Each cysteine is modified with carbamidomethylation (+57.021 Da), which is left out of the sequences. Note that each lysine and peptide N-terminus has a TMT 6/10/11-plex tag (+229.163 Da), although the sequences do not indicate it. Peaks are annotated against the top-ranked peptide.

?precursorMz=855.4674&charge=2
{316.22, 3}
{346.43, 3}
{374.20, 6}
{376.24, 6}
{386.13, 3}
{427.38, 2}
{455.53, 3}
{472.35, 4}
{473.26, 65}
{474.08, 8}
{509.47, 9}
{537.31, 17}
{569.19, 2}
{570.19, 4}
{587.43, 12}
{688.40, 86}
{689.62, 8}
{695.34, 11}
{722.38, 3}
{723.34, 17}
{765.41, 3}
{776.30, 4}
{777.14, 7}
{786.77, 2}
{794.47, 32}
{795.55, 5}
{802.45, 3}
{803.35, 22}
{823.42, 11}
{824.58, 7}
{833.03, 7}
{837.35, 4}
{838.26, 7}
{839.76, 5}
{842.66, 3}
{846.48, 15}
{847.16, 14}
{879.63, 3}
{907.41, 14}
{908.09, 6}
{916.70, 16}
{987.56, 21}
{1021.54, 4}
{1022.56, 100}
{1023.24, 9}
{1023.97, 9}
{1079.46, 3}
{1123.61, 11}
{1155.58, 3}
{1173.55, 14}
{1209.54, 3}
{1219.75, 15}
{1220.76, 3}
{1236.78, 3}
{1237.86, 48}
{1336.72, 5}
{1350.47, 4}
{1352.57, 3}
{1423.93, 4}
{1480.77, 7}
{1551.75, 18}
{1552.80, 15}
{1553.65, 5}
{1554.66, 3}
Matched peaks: 346.43 (a2) | 374.20 (b2) | 376.24 (y1) | 473.26 (y2) | 474.08 (y2 13C) | 509.47 (a3) | 537.31 (b3) | 587.43 (y3) | 688.40 (y4) | 695.34 (a4) | 723.34 (b4) | 776.30 (b5-H2O) | 794.47 (b5) | 795.55 (b5 13C) | 803.35 (y5) | 846.48 (parent-H2O++) | 907.41 (b6) | 916.70 (y6) | 987.56 (y7) | 1022.56 (b7) | 1123.61 (b8) | 1155.58 (y8-H2O) | 1173.55 (y8) | 1209.54 (a9) | 1219.75 (b9-H2O) | 1220.76 (b9-H2O 13C) | 1237.86 (b9) | 1336.72 (y9) | 1423.93 (y10)
Likeliest peptide: GSYWAIDTNPK 99%
Molecular formula: C73[13C]8H122N16[15N]2O22 | Calculated monoisotopic mass: 1708.9190 Da | Precursor error: +0.7 ppm | Protein: Forkhead box protein J3 (FOXJ3, Q9UPW0) | Protein's organism: Homo sapiens | Observed mass: 1708.920 Da

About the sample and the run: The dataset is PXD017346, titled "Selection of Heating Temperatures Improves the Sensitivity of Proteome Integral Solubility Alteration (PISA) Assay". Sample species: Homo sapiens. Protease: trypsin. Fragment spectra were generated by CID and measured on Orbitrap Fusion. Fragment m/z values are accurate only to about 0.5.